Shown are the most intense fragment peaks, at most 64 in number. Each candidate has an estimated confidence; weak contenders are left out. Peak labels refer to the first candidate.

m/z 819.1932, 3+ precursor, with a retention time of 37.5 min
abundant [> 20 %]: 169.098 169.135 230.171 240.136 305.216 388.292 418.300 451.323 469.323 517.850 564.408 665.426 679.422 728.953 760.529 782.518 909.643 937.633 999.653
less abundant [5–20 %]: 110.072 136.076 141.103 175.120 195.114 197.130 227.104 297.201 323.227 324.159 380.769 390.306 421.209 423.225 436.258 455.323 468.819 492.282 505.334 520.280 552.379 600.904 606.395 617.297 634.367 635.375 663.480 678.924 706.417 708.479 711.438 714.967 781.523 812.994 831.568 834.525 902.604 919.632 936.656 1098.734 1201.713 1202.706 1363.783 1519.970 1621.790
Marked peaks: 760.529 is y4, 679.422 is b7 2+, 451.323 is y1, 937.633 is b3, 564.408 is y2, 469.323 is b3 2+, 999.653 is y7, 305.216 is tag ion, 728.953 is b8 2+, 418.300 is b1, 169.098 is int. PA, 517.850 is b4 2+, 909.643 is a3, 240.136 is int. PAA, 169.135 is int. VP-CO, 831.568 is y5, 421.209 is int. PPPE, 520.280 is int. PPPEV, 505.334 is b2, 197.130 is int. VP, 390.306 is a1, 812.994 is b10 2+, 919.632 is b3-H2O, 663.480 is y3, 380.769 is y4 2+, 423.225 is int. PPEV, 141.103 is int. PA-CO, 711.438 is y11 2+, 902.604 is y6, 324.159 is int. PPE, 227.104 is int. PE, 195.114 is int. PP, 1098.734 is y8, 606.395 is b6-NH3 2+, 436.258 is int. PAAPV
Possible sequences:
  (+304.21)-ISK(+304.21)PPPEVPAAPVLK(+304.21)	secure
PTMs: a TMTpro tag on the N-terminus, a TMTpro tag on K3 and a TMTpro tag on K15; Theoretical neutral mass: 2454.5396 Da; Precursor mass error: +7.4 ppm; Share of listed intensity explained: 73%; Bonds covered: 12 of 14; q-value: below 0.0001; Organism: Mus musculus; Neutral mass: 2454.558 Da

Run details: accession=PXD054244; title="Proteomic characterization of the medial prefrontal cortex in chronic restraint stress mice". The origin of the sample is Mus musculus. Sample details: material: medial prefrontal cortex. The digesting enzyme was trypsin. Data acquired on Orbitrap Fusion Lumos.